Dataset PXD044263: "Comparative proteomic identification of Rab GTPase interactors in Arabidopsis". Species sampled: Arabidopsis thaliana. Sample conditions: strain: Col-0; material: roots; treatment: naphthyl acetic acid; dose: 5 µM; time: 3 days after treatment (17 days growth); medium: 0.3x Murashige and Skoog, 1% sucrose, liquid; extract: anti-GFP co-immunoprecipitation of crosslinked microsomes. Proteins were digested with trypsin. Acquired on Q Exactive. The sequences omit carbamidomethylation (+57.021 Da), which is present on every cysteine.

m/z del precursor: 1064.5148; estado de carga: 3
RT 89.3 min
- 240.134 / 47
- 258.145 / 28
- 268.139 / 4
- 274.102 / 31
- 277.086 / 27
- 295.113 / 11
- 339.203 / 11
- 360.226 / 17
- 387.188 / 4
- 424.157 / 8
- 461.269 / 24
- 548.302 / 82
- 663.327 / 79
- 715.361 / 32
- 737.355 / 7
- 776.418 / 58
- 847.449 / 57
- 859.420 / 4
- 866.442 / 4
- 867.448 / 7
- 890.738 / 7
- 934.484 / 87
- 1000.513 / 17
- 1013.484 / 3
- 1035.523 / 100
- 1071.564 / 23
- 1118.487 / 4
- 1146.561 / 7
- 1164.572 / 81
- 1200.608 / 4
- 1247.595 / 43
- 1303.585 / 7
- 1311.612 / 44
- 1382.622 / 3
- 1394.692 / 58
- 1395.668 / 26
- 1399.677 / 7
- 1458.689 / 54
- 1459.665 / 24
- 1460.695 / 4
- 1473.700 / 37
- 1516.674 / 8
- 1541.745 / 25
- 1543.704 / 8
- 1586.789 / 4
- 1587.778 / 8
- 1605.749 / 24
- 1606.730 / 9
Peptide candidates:
1. AVSVEEGKSLAESEGLFFM(+15.99)ETSALDSTNVK | high
Modified residues: oxidation on M19 | Molecular formula: C137H219N33O52S | Calculated mass: 3190.5228 Da | Mass error: -0.1 ppm | Explained intensity: 79%
Peaks accounted for: 240.13 [b3-H2O], 258.15 [b3], 274.10 [SEG internal], 277.09 [M(+15.99)E internal], 295.11 [FM(+15.99) internal], 339.20 [b4-H2O], 360.23 [y3], 387.19 [SEGL internal], 461.27 [y4], 548.30 [y5], 663.33 [y6], 737.36 [b15++], 776.42 [y7], 847.45 [y8], 867.45 [b17++], 934.48 [y9], 1000.51 [b10], 1035.52 [y10], 1071.56 [b11], 1146.56 [y11-H2O], 1164.57 [y11], 1200.61 [b12], 1311.61 [y12], 1399.68 [b14-NH3], 1458.69 [y13], 1473.70 [b15], 1541.75 [y14-CH4SO], 1586.79 [b16], 1605.75 [y14]